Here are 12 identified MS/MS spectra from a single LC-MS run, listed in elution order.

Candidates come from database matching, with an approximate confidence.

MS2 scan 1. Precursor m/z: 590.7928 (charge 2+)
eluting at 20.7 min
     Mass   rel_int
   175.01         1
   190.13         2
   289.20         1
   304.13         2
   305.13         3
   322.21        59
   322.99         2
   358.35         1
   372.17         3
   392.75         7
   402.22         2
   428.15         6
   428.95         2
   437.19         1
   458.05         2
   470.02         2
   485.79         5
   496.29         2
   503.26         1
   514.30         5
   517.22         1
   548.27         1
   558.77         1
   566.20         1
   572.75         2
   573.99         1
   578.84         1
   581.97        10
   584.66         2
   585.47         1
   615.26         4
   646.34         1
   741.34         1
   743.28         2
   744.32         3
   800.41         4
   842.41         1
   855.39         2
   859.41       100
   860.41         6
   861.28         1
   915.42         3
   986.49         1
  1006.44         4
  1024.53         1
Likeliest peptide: [TMT6plex]-QQEEDFR (high, 99%)
Elemental formula: C47[13C]4H78N13[15N]O18 | Monoisotopic mass: 1179.5723 Da | Precursor error: -1.1 ppm | Intensity explained: 71% | From protein: Hyaluronan mediated motility receptor (HMMR, O75330) | Observed mass: 1179.571 Da
Assignments: 322.21 (y2) | 437.19 (y3) | 615.26 (b3) | 744.32 (b4) | 859.41 (b5) | 1006.44 (b6) | 305.13 (y2-NH3) | 581.97 (prec-H2O^2) | 860.41 (b5+i)

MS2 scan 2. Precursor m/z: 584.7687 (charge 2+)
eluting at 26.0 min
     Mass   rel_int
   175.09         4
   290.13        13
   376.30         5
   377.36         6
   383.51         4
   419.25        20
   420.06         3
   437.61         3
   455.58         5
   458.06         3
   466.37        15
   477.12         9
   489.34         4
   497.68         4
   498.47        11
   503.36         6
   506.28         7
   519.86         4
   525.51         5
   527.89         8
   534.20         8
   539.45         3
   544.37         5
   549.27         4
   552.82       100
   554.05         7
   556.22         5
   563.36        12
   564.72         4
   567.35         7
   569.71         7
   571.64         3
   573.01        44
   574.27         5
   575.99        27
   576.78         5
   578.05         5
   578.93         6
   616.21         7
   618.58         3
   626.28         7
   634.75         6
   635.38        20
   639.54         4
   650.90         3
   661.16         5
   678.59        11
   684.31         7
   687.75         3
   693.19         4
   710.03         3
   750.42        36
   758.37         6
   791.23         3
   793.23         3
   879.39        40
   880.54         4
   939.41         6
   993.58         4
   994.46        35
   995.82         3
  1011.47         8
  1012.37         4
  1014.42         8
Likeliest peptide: [TMT6plex]-FEEDEDR (high, 99%)
Elemental formula: C46[13C]4H74N11[15N]O20 | Monoisotopic mass: 1167.5247 Da | Precursor error: -1.6 ppm | Intensity explained: 35% | From protein: Inositol hexakisphosphate kinase 2 (IP6K2, Q9UHH9) | Observed mass: 1167.523 Da
Assignments: 175.09 (y1) | 290.13 (y2) | 419.25 (y3) | 534.20 (y4) | 377.36 (b1) | 506.28 (b2) | 635.38 (b3) | 750.42 (b4) | 879.39 (b5) | 994.46 (b6) | 575.99 (prec-H2O^2) | 420.06 (y3+i) | 880.54 (b5+i)

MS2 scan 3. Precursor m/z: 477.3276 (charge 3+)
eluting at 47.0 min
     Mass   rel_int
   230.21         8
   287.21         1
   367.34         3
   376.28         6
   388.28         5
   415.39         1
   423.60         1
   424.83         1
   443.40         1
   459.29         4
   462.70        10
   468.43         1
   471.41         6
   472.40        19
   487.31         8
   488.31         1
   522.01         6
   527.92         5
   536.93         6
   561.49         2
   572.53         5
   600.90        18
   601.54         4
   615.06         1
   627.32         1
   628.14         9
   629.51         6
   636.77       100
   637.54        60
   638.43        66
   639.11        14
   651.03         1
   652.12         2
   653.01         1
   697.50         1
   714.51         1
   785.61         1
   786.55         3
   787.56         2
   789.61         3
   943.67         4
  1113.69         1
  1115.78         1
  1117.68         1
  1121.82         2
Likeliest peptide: [TMT6plex]-GTVPLK[TMT6plex]K[TMT6plex] (fairly high, 90%)
Elemental formula: C58[13C]12H123N12[15N]3O15 | Monoisotopic mass: 1428.9637 Da | Precursor error: -1.9 ppm | Intensity explained: 18% | From protein: Maspardin (SPG21, Q9NZD8) | Observed mass: 1428.961 Da
Assignments: 376.28 (y1) | 367.34 (y2^2) | 943.67 (y4) | 472.40 (y4^2) | 522.01 (y5^2) | 572.53 (y6^2) | 388.28 (b2) | 487.31 (b3) | 697.50 (b5) | 527.92 (b6^2) | 459.29 (a3) | 471.41 (prec-H2O^3) | 488.31 (b3+i)

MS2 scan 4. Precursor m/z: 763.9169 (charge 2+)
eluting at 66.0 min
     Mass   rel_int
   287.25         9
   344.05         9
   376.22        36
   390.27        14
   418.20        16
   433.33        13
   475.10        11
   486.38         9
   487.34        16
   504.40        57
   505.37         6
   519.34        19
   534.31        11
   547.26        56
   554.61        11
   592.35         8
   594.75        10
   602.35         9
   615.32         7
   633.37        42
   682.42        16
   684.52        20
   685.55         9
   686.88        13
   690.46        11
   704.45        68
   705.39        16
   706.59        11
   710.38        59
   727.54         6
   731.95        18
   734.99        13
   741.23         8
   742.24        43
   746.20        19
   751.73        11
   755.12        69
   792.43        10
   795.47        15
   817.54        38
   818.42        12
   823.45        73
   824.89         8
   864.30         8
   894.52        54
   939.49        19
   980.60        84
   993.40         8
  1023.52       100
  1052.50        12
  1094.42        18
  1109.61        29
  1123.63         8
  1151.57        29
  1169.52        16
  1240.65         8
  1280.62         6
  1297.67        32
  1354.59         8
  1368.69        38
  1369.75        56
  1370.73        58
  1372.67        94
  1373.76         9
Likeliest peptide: [TMT6plex]-GMEYLAEQK[TMT6plex] (high, 99%)
Elemental formula: C62[13C]8H113N13[15N]2O20S | Monoisotopic mass: 1525.8216 Da | Precursor error: -1.5 ppm | Intensity explained: 58% | From protein: Macrophage-stimulating protein receptor (MST1R, Q04912) | Observed mass: 1525.819 Da
Assignments: 376.22 (y1) | 504.40 (y2) | 633.37 (y3) | 704.45 (y4) | 817.54 (y5) | 980.60 (y6) | 1109.61 (y7) | 1240.65 (y8) | 287.25 (b1) | 418.20 (b2) | 547.26 (b3) | 710.38 (b4) | 823.45 (b5) | 894.52 (b6) | 1023.52 (b7) | 1151.57 (b8) | 486.38 (y2-H2O) | 487.34 (y2-NH3) | 615.32 (y3-H2O) | 390.27 (a2) | 519.34 (a3) | 795.47 (a5) | 1123.63 (a8) | 755.12 (prec-H2O^2) | 505.37 (y2+i) | 705.39 (y4+i) | 818.42 (y5+i)

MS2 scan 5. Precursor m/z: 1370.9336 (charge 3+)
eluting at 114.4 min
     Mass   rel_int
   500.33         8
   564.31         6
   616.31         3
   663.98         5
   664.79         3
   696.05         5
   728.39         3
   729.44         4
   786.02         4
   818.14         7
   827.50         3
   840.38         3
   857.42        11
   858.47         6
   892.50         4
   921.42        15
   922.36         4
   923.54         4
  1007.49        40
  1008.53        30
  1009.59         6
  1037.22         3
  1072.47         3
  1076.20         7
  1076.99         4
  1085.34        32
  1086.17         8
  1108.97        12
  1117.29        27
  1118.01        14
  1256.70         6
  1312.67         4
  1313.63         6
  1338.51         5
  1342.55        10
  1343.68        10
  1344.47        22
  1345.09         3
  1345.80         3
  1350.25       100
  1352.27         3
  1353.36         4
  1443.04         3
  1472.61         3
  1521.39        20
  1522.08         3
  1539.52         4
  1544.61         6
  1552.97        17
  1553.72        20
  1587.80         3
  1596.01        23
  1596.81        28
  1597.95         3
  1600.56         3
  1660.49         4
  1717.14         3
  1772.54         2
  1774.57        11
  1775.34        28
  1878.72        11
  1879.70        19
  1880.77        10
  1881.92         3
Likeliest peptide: [TMT6plex]-EEQLYDGYDEEYDC[Carbamidomethyl]PILDEDRVVDELDNQM[Oxidation]R (high, 99%)
Elemental formula: C170[13C]4H261N42[15N]O68S2 | Monoisotopic mass: 4109.7833 Da | Precursor error: -1.1 ppm | Intensity explained: 34% | From protein: Adenylate kinase isoenzyme 6 (AK6, Q9Y3D8) | Observed mass: 4109.779 Da
Assignments: 564.31 (y4) | 921.42 (y7) | 696.05 (y11^2) | 1037.22 (y17^2) | 1117.29 (y18^2) | 1552.97 (y25^2) | 616.31 (b3) | 729.44 (b4) | 892.50 (b5) | 1007.49 (b6) | 1342.55 (b9) | 1600.56 (b11) | 1878.72 (b13) | 1596.01 (b24^2) | 1660.49 (b25^2) | 1774.57 (b27^2) | 1352.27 (b20-H2O^2) | 922.36 (y7+i) | 1008.53 (b6+i) | 1343.68 (b9+i)

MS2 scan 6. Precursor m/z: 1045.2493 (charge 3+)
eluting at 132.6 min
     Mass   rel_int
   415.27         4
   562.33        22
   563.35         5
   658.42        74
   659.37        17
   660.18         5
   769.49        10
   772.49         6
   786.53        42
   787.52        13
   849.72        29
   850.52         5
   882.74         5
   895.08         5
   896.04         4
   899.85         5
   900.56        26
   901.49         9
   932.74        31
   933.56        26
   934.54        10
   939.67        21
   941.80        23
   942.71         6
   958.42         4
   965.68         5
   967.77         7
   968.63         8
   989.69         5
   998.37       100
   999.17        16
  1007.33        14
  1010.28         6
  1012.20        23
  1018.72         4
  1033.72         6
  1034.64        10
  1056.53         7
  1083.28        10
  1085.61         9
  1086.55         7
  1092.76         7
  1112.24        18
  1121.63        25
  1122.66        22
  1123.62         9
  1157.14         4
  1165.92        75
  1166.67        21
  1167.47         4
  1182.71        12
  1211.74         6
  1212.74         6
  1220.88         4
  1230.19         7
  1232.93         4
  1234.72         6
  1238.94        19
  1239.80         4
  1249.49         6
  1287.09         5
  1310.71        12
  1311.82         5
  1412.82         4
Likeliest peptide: [TMT6plex]-NAFPLGAPTLVTSQATTLSTFQPANK[TMT6plex] (high, 99%)
Elemental formula: C136[13C]8H231N33[15N]2O42 | Monoisotopic mass: 3132.7225 Da | Precursor error: +1.1 ppm | Intensity explained: 62% | From protein: Ankyrin repeat and KH domain-containing protein 1 (ANKHD1, Q8IWZ3) | Observed mass: 3132.726 Da
Assignments: 658.42 (y4) | 786.53 (y5) | 933.56 (y6) | 1034.64 (y7) | 1121.63 (y8) | 1234.72 (y9) | 1018.72 (y17^2) | 415.27 (b2) | 562.33 (b3) | 772.49 (b5) | 900.56 (b7) | 1211.74 (b10) | 1310.71 (b11) | 849.72 (b15^2) | 1007.33 (b18^2) | 1238.94 (b22^2) | 769.49 (y5-NH3) | 941.80 (b17-H2O^2) | 998.37 (b18-H2O^2) | 1165.92 (b21-H2O^2) | 563.35 (b3+i) | 787.52 (y5+i) | 901.49 (b7+i) | 934.54 (y6+i) | 1311.82 (b11+i)

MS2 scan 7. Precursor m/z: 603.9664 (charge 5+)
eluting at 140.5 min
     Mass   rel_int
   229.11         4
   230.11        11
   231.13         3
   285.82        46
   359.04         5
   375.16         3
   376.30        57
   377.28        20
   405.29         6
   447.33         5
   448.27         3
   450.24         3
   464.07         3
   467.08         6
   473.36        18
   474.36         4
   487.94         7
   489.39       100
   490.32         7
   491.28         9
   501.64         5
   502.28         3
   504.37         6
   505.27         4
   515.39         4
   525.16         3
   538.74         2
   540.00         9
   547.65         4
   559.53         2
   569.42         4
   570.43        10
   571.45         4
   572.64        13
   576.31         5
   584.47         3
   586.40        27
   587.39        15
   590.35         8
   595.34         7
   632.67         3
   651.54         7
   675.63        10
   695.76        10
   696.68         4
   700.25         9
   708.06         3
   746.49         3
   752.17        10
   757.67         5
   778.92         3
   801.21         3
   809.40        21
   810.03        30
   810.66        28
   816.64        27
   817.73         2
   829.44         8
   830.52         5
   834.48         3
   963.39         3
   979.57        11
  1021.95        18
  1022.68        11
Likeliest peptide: [TMT6plex]-IYRPLPPLPIIDPPTEPPPLPPK[TMT6plex] (fairly high, 90%)
Elemental formula: C141[13C]8H237N29[15N]2O34 | Monoisotopic mass: 3014.7978 Da | Precursor error: -0.7 ppm | Intensity explained: 35% | From protein: Rho guanine nucleotide exchange factor 5 (ARHGEF5, Q12774) | Observed mass: 3014.796 Da
Assignments: 376.30 (y1) | 473.36 (y2) | 570.43 (y3) | 285.82 (y3^2) | 700.25 (y11^2) | 757.67 (y12^2) | 590.35 (b8^2) | 695.76 (b10^2) | 752.17 (b11^2) | 809.40 (b12^2) | 1021.95 (b16^2) | 377.28 (y1+i) | 474.36 (y2+i) | 571.45 (y3+i)

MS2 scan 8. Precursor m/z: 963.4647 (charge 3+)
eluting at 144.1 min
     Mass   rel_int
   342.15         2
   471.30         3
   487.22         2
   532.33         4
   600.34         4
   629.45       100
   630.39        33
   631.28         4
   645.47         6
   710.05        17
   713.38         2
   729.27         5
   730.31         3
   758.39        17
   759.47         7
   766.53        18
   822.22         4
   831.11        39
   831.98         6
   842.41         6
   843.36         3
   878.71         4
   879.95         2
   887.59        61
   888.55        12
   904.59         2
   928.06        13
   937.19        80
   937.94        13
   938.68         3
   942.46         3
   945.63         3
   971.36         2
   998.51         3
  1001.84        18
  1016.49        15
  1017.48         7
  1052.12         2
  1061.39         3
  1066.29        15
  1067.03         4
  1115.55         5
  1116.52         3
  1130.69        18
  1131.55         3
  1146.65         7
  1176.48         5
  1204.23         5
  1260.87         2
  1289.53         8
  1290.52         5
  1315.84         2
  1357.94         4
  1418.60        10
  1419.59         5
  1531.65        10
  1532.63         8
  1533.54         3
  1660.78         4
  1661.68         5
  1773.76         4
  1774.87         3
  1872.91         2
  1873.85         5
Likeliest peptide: [TMT6plex]-VDDEEDEDLEIELVEEEPPFLR (high, 99%)
Elemental formula: C123[13C]4H195N26[15N]O49 | Monoisotopic mass: 2887.3701 Da | Precursor error: +0.7 ppm | Intensity explained: 80% | From protein: ATP-dependent RNA helicase DHX8 (DHX8, Q14562) | Observed mass: 2887.372 Da
Assignments: 532.33 (y4) | 629.45 (y5) | 758.39 (y6) | 1016.49 (y8) | 1115.55 (y9) | 1061.39 (b7) | 1176.48 (b8) | 1289.53 (b9) | 1418.60 (b10) | 710.05 (b10^2) | 1531.65 (b11) | 766.53 (b11^2) | 1660.78 (b12) | 831.11 (b12^2) | 1773.76 (b13) | 1872.91 (b14) | 937.19 (b14^2) | 1001.84 (b15^2) | 1066.29 (b16^2) | 1130.69 (b17^2) | 998.51 (y8-H2O) | 928.06 (b14-H2O^2) | 887.59 (b13^2 or y7) | 630.39 (y5+i) | 759.47 (y6+i) | 1017.48 (y8+i) | 1116.52 (y9+i) | 1290.52 (b9+i) | 1419.59 (b10+i) | 1532.63 (b11+i) | 1661.68 (b12+i) | 1774.87 (b13+i)

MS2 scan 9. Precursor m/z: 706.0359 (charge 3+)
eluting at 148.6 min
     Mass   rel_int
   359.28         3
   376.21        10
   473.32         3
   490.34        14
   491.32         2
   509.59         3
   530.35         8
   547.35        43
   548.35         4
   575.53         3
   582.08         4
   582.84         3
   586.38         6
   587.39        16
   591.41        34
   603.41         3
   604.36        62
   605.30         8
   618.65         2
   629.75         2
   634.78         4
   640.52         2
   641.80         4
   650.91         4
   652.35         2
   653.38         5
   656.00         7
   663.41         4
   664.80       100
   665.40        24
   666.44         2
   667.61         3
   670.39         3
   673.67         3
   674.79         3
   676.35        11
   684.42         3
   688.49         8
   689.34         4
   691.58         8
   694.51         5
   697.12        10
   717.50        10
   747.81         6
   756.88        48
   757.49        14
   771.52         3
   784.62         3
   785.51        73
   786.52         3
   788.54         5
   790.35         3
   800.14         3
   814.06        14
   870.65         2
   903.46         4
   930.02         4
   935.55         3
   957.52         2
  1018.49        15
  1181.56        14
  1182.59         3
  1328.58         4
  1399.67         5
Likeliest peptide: [TMT6plex]-EMNWLDYFALGGNK[TMT6plex] (high, 99%)
Elemental formula: C92[13C]8H148N20[15N]2O26S | Monoisotopic mass: 2115.0865 Da | Precursor error: -0.3 ppm | Intensity explained: 74% | From protein: Borealin (CDCA8, Q53HL2) | Observed mass: 2115.086 Da
Assignments: 376.21 (y1) | 490.34 (y2) | 547.35 (y3) | 604.36 (y4) | 717.50 (y5) | 788.54 (y6) | 935.55 (y7) | 790.35 (b4) | 903.46 (b5) | 1018.49 (b6) | 1181.56 (b7) | 591.41 (b7^2) | 1328.58 (b8) | 664.80 (b8^2) | 1399.67 (b9) | 785.51 (b11^2) | 530.35 (y3-NH3) | 587.39 (y4-NH3) | 771.52 (y6-NH3) | 691.58 (b9-H2O^2) | 756.88 (y11^2 or b10^2) | 814.06 (y12^2 or b12^2) | 491.32 (y2+i) | 548.35 (y3+i) | 605.30 (y4+i) | 1182.59 (b7+i)

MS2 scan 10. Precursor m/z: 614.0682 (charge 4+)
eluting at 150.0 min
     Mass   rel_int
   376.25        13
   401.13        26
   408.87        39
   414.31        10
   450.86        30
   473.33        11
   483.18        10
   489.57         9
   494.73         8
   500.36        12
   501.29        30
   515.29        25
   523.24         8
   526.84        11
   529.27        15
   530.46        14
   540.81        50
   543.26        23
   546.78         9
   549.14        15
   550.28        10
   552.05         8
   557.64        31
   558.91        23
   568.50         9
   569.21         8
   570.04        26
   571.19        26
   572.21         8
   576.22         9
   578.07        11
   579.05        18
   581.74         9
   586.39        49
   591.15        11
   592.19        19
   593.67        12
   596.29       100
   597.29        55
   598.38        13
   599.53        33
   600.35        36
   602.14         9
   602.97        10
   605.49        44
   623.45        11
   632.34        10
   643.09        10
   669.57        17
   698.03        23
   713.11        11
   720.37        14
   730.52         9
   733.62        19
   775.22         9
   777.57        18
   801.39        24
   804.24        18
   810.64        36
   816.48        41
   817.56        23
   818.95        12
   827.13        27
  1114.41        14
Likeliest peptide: [TMT6plex]-NPSAMAVESFMATAPFVQIGR (high, 99%)
Elemental formula: C106[13C]4H174N27[15N]O31S2 | Monoisotopic mass: 2452.2446 Da | Precursor error: -0.4 ppm | Intensity explained: 35% | From protein: Transmembrane protein 43 (TMEM43, Q9BTV4) | Observed mass: 2452.244 Da
Assignments: 473.33 (y4) | 816.48 (y7) | 408.87 (y7^2) | 494.73 (y9^2) | 596.29 (y11^2) | 669.57 (y12^2) | 713.11 (y13^2) | 777.57 (y14^2) | 827.13 (y15^2) | 599.53 (b4) | 730.52 (b5) | 801.39 (b6) | 632.34 (b10^2) | 698.03 (b11^2) | 733.62 (b12^2) | 810.64 (b14-H2O^2) | 500.36 (a3) | 817.56 (y7+i)

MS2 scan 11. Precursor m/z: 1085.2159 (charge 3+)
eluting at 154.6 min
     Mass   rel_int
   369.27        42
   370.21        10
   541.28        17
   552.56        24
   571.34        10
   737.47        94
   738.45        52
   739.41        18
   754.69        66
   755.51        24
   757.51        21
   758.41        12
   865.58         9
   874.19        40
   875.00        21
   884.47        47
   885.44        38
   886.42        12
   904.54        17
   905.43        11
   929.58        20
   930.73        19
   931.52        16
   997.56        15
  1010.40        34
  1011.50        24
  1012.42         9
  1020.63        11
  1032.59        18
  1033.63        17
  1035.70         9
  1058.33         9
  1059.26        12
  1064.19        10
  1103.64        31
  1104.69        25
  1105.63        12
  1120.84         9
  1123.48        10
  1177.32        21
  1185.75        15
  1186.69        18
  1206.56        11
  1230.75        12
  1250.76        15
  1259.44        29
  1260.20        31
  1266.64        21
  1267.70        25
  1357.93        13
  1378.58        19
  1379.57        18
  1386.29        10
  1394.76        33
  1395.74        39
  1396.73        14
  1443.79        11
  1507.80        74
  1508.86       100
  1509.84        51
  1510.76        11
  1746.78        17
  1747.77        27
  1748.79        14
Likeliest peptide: [TMT6plex]-DLLSVFQAYQLPADDYTSLM[Oxidation]PVGDPPR (high, 99%)
Elemental formula: C144[13C]4H226N33[15N]O46S | Monoisotopic mass: 3252.6216 Da | Precursor error: +1.3 ppm | Intensity explained: 46% | From protein: Epithelial splicing regulatory protein 2 (ESRP2, Q9H6T0) | Observed mass: 3252.626 Da
Assignments: 369.27 (y3) | 541.28 (y5) | 737.47 (y7) | 884.47 (y8) | 997.56 (y9) | 1746.78 (y16) | 874.19 (y16^2) | 571.34 (b3) | 757.51 (b5) | 904.54 (b6) | 1032.59 (b7) | 1103.64 (b8) | 1266.64 (b9) | 1394.76 (b10) | 1507.80 (b11) | 754.69 (b11^2) | 1259.44 (b20^2) | 1185.75 (b19^2 or y11) | 370.21 (y3+i) | 738.45 (y7+i) | 758.41 (b5+i) | 905.43 (b6+i) | 1104.69 (b8+i)

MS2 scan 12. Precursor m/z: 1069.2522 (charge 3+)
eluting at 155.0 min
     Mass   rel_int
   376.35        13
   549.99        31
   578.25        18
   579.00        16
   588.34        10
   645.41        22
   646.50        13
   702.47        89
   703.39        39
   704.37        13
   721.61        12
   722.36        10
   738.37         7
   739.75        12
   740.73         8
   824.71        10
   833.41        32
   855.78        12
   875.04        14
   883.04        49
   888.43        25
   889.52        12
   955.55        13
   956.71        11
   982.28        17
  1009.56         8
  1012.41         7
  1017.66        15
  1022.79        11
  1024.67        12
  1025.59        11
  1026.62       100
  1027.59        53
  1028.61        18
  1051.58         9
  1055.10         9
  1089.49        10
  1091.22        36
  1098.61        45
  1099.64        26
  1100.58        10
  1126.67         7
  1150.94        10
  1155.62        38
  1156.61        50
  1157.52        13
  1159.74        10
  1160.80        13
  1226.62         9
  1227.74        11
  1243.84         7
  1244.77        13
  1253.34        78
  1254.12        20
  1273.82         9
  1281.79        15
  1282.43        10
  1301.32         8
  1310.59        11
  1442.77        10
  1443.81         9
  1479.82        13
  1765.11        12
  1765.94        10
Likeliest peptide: [TMT6plex]-VQLGGLGTAPLNQWVSEAGPLWGGPDK[TMT6plex] (fairly high, 90%)
Elemental formula: C141[13C]8H231N35[15N]2O41 | Monoisotopic mass: 3204.7337 Da | Precursor error: +0.3 ppm | Intensity explained: 49% | From protein: GRB10-interacting GYF protein 1 (GIGYF1, O75420) | Observed mass: 3204.735 Da
Assignments: 376.35 (y1) | 588.34 (y3) | 645.41 (y4) | 702.47 (y5) | 888.43 (y6) | 1098.61 (y8) | 549.99 (y8^2) | 1155.62 (y9) | 578.25 (y9^2) | 1226.62 (y10) | 1442.77 (y12) | 955.55 (b8) | 1026.62 (b9) | 833.41 (b14^2) | 1159.74 (b21^2) | 1009.56 (b9-NH3) | 1243.84 (b22-H2O^2) | 703.39 (y5+i) | 889.52 (y6+i) | 1027.59 (b9+i) | 1099.64 (y8+i) | 1443.81 (y12+i)

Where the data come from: Origin (species): Homo sapiens. Sample conditions: fraction: 2. The digestion used trypsin. Peptides were fragmented with CID and the spectra were recorded on Orbitrap Fusion Lumos. Fragments were measured at unit resolution, so match them within 0.5 m/z.